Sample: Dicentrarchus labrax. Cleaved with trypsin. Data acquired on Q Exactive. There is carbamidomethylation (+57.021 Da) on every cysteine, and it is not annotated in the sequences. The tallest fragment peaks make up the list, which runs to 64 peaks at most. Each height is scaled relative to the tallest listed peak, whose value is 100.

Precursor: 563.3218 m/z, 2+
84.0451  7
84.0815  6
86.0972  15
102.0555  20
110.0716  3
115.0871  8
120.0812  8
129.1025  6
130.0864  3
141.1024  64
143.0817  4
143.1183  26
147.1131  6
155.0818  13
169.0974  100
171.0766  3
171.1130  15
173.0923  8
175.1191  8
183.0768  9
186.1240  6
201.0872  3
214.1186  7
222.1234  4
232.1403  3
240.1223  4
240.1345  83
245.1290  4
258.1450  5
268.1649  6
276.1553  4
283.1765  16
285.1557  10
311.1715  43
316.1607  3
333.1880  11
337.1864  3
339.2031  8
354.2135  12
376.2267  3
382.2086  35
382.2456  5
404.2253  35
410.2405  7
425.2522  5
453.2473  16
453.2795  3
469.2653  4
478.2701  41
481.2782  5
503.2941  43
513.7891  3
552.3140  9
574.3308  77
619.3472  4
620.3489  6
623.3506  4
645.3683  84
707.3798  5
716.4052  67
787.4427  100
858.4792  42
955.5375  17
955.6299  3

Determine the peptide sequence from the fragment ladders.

Converting the precursor at m/z 563.3218 (2+) to neutral mass gives 1124.629 Da.

The y ladder begins at 19.018 (water plus a proton) and is read from the C-terminus:
y1 175.1191: +156.1013 = R
y2 232.1403: +57.0212 = G
y3 333.1880: +101.0477 = T
y4 404.2253: +71.0373 = A
y5 503.2941: +99.0688 = V
y6 574.3308: +71.0367 = A
y7 645.3683: +71.0375 = A
y8 716.4052: +71.0369 = A
y9 787.4427: +71.0375 = A
y10 858.4792: +71.0365 = A
y11 955.5375: +97.0583 = P
From the final y ion to the full peptide (MH+): 170.10 = maybe A + V, or G + L/I; order not shown

b ladder from the N-terminus, baseline proton = 1.007:
b2 171.1130: +170.1057 = maybe A + V, or G + L/I; order not shown
b3 268.1649: +97.0519 = P
b4 339.2031: +71.0382 = A
b5 410.2405: +71.0374 = A
b6 481.2782: +71.0377 = A
b7 552.3140: +71.0358 = A
b8 623.3506: +71.0366 = A

Result: {170.1057}PAAAAAVATGR, incomplete where a mass is shown.

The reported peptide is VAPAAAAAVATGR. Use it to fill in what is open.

The gap of 170.1057 is VA, calculated 170.106.
The whole peptide comes to 1124.630 Da, against 1124.629 measured.

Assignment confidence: 0.99
Fragment matches:
115.0871	internal AA-CO
141.1024	internal AP-CO
143.0817	internal AA
143.1183	a2
155.0818	internal AT-H2O
169.0974	internal AP
171.1130	b2
173.0923	internal AT
175.1191	y1
214.1186	internal AAA
232.1403	y2
240.1345	internal APA
268.1649	b3
285.1557	internal AAAA
311.1715	internal APAA
316.1607	y3-NH3
333.1880	y3
339.2031	b4
382.2086	internal PAAAA
382.2456	a5
404.2253	y4
410.2405	b5
453.2473	internal PAAAAA
453.2795	a6
469.2653	y11-H2O++
478.2701	y11++
481.2782	b6
503.2941	y5
513.7891	y12++
552.3140	b7
574.3308	y6
623.3506	b8
645.3683	y7
716.4052	y8
787.4427	y9
858.4792	y10
955.5375	y11